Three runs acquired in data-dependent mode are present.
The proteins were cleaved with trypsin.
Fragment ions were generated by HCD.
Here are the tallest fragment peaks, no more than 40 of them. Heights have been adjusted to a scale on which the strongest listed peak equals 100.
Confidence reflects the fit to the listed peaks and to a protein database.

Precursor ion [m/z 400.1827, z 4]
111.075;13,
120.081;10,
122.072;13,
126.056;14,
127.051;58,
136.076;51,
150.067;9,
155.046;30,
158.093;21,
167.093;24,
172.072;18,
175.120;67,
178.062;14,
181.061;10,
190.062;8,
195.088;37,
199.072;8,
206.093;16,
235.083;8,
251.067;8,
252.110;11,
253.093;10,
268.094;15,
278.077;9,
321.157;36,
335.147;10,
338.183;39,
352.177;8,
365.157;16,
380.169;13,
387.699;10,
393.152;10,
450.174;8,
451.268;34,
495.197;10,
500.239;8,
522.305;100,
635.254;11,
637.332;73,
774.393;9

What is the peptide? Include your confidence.
GNESGHGANHDALYR [99%]

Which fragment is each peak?
175.120 = y1; 338.183 = y2; 451.268 = y3; 522.305 = y4; 637.332 = y5; 774.393 = y6; 387.699 = y6 2+; 172.072 = b2; 158.093 = y1-NH3; 321.157 = y2-NH3; 500.239 = y9-NH3 2+; 155.046 = b2-NH3; 167.093 = GH-CO internal; 195.088 = GH internal; 252.110 = NH internal; 253.093 = HD internal; 380.169 = HGAN internal; 136.076 = immonium Y

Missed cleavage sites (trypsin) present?
It has none.

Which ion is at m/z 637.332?
Ion: y5. m/z: 637.332. Corresponds to the last 5 residues (DALYR), charge 1+.

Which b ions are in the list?
b2.

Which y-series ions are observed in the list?
y1, y2, y3, y4, y5 and y6.